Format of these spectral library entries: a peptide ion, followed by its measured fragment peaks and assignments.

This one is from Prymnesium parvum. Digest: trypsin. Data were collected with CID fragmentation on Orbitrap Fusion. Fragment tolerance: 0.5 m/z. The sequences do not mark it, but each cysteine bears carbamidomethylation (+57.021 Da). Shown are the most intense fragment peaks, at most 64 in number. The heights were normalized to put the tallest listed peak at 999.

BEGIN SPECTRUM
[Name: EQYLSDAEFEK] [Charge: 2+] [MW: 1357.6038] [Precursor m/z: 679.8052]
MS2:
223.06|13
240.10|70 b2-H2O
244.18|20
249.15|14
258.08|50 b2
276.19|33 y2
344.20|13
375.24|61
402.54|23
403.14|541 b3-H2O
421.18|30 b3
423.24|127 y3
488.17|132
497.26|13
515.44|14
516.29|380 b4-H2O
517.22|12
534.28|34
542.20|12
551.29|108 y9^2
552.26|104 y4
573.25|10
575.22|14
585.27|68
603.27|169 b5-H2O
621.24|18 b5
623.35|115 y5
652.84|13
657.30|14
661.32|17
661.86|126
670.32|31
670.85|122 prec-H2O^2
671.36|38
718.28|20 b6-H2O
737.96|15
738.33|272 y6
789.35|85 b7-H2O
807.44|46
824.90|17
825.36|999 y7
826.24|16 y7 13C
826.65|14
901.40|18
918.40|70 b8-H2O
938.42|225 y8
1014.51|21
1065.40|32 b9-H2O
1101.49|264 y9
1102.14|23
1114.57|29
1145.54|15
1194.43|28 b10-H2O
END SPECTRUM
Estimated probability: 0.99

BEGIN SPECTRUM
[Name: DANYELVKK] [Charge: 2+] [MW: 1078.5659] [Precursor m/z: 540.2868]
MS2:
159.10|72 a2
204.13|85
221.08|369
222.05|100
275.11|264 y2
276.20|99
301.04|80 b3
320.16|561
321.27|263
348.15|96
353.03|84
374.39|79 y3
405.29|264
406.18|378
429.68|123
433.25|246
434.35|220
438.68|87
446.26|146 b4-H2O
447.22|240 b4-NH3 or y7^2
456.26|99
461.16|67
476.24|116
477.17|124
482.74|403 y8^2
487.44|187 y4
488.08|100
490.98|89
504.26|217
505.22|162
508.23|292
512.16|74
518.48|91
521.31|69
522.32|270
523.11|216
528.10|126
530.74|304
531.23|778 prec-H2O^2
531.71|248
574.25|183
575.32|265 b5-H2O
608.30|134
616.28|65 y5
616.67|71
633.11|68
645.36|592
646.35|999
646.86|81
647.35|139
709.28|90
758.49|350
759.44|799
760.33|284
779.52|210 y6
786.36|79
858.59|124
875.34|74 y7-H2O
893.56|138 y7
895.41|330
911.39|146
915.50|102 b8-H2O
933.56|76 b8
982.43|137
END SPECTRUM
Estimated probability: 0.99

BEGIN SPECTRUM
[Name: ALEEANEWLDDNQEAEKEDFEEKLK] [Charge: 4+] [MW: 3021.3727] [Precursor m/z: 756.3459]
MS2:
221.08|13
259.14|19
314.22|32 b3
514.27|26 b5
555.15|25
634.77|18
635.33|15
656.35|18
662.83|13
663.38|78
663.89|40
668.75|13
684.76|13
694.10|43
701.69|33
705.91|44
707.49|15
710.35|39
724.32|14
733.28|16
733.85|17
738.33|69
738.82|52
739.39|18
740.25|22 b7-NH3
741.32|28
744.43|37
747.21|20
747.53|31
793.02|15
799.04|19
799.38|13
811.90|15
837.18|102 y20^3
855.26|19
860.69|112 y21^3 or y14-NH3^2
861.10|39
868.82|20
887.92|13
897.84|49
903.87|295 y22^3
904.53|22
926.47|39
940.67|63
941.03|83 y23-H2O^3
941.37|47
943.39|18
946.93|999 y23^3
947.59|57
948.08|20
952.93|15
975.48|21
983.96|115 y16^2
984.49|61
984.92|16
994.51|14
994.98|15
1002.57|39
1003.13|22
1040.48|51 y17^2
1040.98|36
1082.61|13
1133.55|37 y18^2
1133.88|21
END SPECTRUM
Estimated probability: 0.99